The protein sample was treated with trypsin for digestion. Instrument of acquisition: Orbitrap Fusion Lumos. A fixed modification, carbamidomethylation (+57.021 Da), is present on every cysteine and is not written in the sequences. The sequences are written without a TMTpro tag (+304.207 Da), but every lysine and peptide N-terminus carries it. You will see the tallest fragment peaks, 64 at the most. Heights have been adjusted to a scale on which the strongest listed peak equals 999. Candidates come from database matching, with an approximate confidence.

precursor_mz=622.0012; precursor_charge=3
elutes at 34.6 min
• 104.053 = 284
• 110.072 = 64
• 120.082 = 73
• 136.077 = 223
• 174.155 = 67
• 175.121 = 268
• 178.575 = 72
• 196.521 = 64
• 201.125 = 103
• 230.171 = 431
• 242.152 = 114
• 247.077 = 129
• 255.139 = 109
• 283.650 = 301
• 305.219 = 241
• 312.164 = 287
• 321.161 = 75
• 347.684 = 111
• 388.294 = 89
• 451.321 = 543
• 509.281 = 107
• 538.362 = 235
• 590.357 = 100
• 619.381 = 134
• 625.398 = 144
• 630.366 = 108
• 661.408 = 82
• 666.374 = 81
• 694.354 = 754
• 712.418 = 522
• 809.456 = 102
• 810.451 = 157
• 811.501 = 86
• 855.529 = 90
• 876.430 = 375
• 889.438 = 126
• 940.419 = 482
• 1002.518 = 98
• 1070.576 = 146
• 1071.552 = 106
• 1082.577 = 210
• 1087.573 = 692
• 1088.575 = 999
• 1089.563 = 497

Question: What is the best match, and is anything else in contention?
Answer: GM[Oxidation]GGAMDLVSSSK
How sure: 0.99
Close rivals: none

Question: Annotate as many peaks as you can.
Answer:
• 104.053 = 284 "Imm-M"
• 110.072 = 64 "none"
• 120.082 = 73 "none"
• 136.077 = 223 "none"
• 174.155 = 67 "none"
• 175.121 = 268 "none"
• 178.575 = 72 "none"
• 196.521 = 64 "none"
• 201.125 = 103 "none"
• 230.171 = 431 "none"
• 242.152 = 114 "none"
• 247.077 = 129 "none"
• 255.139 = 109 "none"
• 283.650 = 301 "none"
• 305.219 = 241 "none"
• 312.164 = 287 "none"
• 321.161 = 75 "none"
• 347.684 = 111 "none"
• 388.294 = 89 "none"
• 451.321 = 543 "y1"
• 509.281 = 107 "none"
• 538.362 = 235 "none"
• 590.357 = 100 "none"
• 619.381 = 134 "none"
• 625.398 = 144 "none"
• 630.366 = 108 "none"
• 661.408 = 82 "none"
• 666.374 = 81 "none"
• 694.354 = 754 "b5"
• 712.418 = 522 "y4"
• 809.456 = 102 "none"
• 810.451 = 157 "none"
• 811.501 = 86 "none"
• 855.529 = 90 "none"
• 876.430 = 375 "none"
• 889.438 = 126 "none"
• 940.419 = 482 "b7"
• 1002.518 = 98 "none"
• 1070.576 = 146 "none"
• 1071.552 = 106 "none"
• 1082.577 = 210 "none"
• 1087.573 = 692 "none"
• 1088.575 = 999 "b9-CH4SO"
• 1089.563 = 497 "none"

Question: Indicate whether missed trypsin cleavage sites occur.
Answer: Count: 0.